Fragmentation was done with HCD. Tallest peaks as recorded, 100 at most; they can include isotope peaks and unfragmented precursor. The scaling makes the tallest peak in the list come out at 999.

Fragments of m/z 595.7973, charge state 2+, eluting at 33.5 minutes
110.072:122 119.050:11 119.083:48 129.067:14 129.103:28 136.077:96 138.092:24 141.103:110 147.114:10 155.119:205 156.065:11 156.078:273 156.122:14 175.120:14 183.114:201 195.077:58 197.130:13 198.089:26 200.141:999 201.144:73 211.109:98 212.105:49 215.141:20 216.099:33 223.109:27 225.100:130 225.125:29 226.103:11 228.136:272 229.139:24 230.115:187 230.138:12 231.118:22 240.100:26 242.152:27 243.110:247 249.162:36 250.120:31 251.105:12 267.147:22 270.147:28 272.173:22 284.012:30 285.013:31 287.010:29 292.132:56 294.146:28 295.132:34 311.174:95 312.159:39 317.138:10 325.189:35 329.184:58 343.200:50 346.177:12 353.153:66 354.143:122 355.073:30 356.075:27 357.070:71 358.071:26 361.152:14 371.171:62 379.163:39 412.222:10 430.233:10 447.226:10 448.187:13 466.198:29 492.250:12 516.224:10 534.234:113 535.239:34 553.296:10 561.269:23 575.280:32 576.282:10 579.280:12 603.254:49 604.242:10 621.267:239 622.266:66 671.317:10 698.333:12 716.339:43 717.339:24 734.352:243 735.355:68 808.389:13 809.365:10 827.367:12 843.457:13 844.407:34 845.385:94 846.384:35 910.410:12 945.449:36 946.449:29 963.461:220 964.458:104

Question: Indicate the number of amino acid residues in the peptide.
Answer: Number of residues: 10.

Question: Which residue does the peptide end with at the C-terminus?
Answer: The residue is histidine (H).

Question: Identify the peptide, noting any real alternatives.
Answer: NITQLSYQSH [99%]

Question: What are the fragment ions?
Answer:
y1+	156.078
y2+	243.110
y3+	371.171
y4+	534.234
y5+	621.267
y6+	734.352
y8+	963.461
b2+	228.136
b3+	329.184
y2-H2O+	225.100
y3-NH3+	354.143
y4-H2O+	516.224
y5-H2O+	603.254
y5-NH3+	604.242
y6-H2O+	716.339
y7-H2O+	844.407
y7-NH3+	845.385
y8-H2O+	945.449
b2-NH3+	211.109
b3-H2O+	311.174
b3-NH3+	312.159
a2+	200.141
IT-H2O internal	197.130
QS-H2O internal	198.089
TQ-H2O internal	212.105
IT internal	215.141
QS internal	216.099
SY-CO internal	223.109
TQ internal	230.115
QL internal	242.152
SY internal	251.105
YQ internal	292.132
ITQ-H2O internal	325.189
ITQ internal	343.200
SYQ-H2O internal	361.152
SYQ internal	379.163
TQLS internal	430.233
SYQS internal	466.198
QLSY internal	492.250
imm(H)	110.072
imm(Y)	136.077
a2+ isotope	201.144
y2-H2O+ isotope	226.103
b2+ isotope	229.139
TQ internal isotope	231.118
y4+ isotope	535.239
y5+ isotope	622.266
y6-H2O+ isotope	717.339
y6+ isotope	735.355
y7-NH3+ isotope	846.384
y8-H2O+ isotope	946.449
y8+ isotope	964.458

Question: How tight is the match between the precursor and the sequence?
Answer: Calculated m/z: 595.7937; error: +6.1 ppm.

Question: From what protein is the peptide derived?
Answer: Type II inositol 1,4,5-trisphosphate 5-phosphatase (INPP5B, P32019), residues 612 to 621.